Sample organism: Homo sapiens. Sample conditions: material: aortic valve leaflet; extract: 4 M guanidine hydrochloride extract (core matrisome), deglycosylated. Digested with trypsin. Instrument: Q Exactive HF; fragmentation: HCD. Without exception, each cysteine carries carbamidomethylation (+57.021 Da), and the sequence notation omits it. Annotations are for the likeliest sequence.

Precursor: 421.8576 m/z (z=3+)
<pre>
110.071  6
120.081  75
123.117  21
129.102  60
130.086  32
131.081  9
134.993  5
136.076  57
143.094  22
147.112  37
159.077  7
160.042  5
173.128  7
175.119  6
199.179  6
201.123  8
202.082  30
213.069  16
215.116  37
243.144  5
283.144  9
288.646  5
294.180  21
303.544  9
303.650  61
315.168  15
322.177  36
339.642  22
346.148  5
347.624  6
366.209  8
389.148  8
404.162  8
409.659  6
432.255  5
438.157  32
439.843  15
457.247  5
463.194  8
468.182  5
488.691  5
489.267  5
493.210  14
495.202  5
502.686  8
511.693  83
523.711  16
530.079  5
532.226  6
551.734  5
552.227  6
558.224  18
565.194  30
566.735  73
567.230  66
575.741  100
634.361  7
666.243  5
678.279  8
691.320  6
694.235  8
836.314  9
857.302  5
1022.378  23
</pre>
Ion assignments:
mz,ion
147.112,y(1)+ +K
294.180,y(2)+ +F
457.247,y(3)+ +Y
836.314,y(6)+ +PD[Cation:Ca]E
532.226,y(8)++ +NI
575.741,y(9)++ +S
201.123,b(2)+ +IS
315.168,b(3)+ +N
678.279,b(6)+ +IPD[Cation:Ca]
129.102,y(1)-H2O+
130.086,y(1)-NH3+
409.659,y(6)-H2O++
523.711,y(8)-NH3++
566.735,y(9)-H2O++
567.230,y(9)-NH3++
173.128,a(2)+
202.082,internal SN
120.081,imm F
136.076,imm Y
Top hit: ISNIPDEYFK and a calcium ion in place of two protons (+37.947 Da), position not fixed by the fragments
Estimated probability: 90%
Protein's organism: Homo sapiens